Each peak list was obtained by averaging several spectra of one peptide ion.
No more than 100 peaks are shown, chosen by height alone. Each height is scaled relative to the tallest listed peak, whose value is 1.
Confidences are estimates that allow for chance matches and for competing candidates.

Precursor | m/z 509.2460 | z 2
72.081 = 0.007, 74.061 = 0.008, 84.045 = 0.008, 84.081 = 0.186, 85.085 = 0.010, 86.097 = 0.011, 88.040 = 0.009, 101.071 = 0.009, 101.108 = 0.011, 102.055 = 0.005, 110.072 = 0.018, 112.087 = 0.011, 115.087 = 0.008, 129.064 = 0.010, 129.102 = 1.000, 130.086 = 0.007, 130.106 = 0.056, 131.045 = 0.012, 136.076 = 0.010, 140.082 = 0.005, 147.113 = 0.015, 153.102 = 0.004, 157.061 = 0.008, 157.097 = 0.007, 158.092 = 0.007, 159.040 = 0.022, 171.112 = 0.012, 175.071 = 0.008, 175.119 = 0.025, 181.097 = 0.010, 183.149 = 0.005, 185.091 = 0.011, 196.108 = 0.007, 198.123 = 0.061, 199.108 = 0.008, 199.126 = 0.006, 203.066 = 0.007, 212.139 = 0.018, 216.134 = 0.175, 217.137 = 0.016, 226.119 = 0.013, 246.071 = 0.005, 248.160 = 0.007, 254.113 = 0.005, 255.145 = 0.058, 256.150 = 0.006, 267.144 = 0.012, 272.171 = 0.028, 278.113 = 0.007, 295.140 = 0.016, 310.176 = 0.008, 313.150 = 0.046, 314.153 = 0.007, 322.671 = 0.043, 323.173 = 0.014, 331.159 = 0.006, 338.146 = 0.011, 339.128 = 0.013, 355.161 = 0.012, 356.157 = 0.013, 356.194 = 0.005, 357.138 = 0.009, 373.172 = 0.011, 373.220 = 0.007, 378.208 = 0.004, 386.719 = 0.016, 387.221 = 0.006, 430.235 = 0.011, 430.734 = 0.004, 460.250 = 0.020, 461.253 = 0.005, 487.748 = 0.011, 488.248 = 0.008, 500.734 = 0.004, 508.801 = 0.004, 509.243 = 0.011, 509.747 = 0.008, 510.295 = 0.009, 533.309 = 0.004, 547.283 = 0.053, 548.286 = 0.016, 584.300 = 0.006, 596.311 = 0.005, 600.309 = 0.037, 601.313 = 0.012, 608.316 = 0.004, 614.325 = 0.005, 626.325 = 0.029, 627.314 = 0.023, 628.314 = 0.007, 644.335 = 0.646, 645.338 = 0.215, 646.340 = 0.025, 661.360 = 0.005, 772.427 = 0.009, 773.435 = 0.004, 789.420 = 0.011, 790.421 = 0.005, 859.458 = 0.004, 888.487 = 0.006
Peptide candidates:
1) SASQPSEPSK, probability 90%
Modified residues: none
Calculated monoisotopic mass: 1016.4775 Da
Intensity explained: 78%
Bonds covered: 4 of 9
From protein: Phospholipase DDHD1 (Ddhd1, Q80YA3)
Residues the ladder does not order: S1-Q4, E7-S9
Peak labels:
* 84.045 = immonium E-H2O
* 84.081 = immonium K-NH3
* 85.085 = immonium K-NH3 13C
* 101.071 = immonium Q
* 101.108 = immonium K
* 102.055 = immonium E
* 129.102 = y1-H2O
* 130.086 = y1-NH3
* 130.106 = y1-H2O 13C
* 147.113 = y1
* 216.134 = y2-H2O
* 217.137 = y2-H2O 13C
* 295.140 = int SQP-H2O
* 313.150 = int SQP
* 314.153 = int SQP 13C
* 322.671 = y6++
* 323.173 = y6++ 13C
* 356.157 = b4-H2O
* 357.138 = b4-NH3
* 460.250 = y4
* 461.253 = y4 13C
* 500.734 = precursor-NH3++
* 547.283 = y5
* 548.286 = y5 13C
* 626.325 = y6-H2O
* 627.314 = y6-NH3
* 628.314 = y6-NH3 13C
* 644.335 = y6
* 645.338 = y6 13C
* 646.340 = y6 13C2

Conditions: Sample: Mus musculus. Spectra were acquired by HCD fragmentation.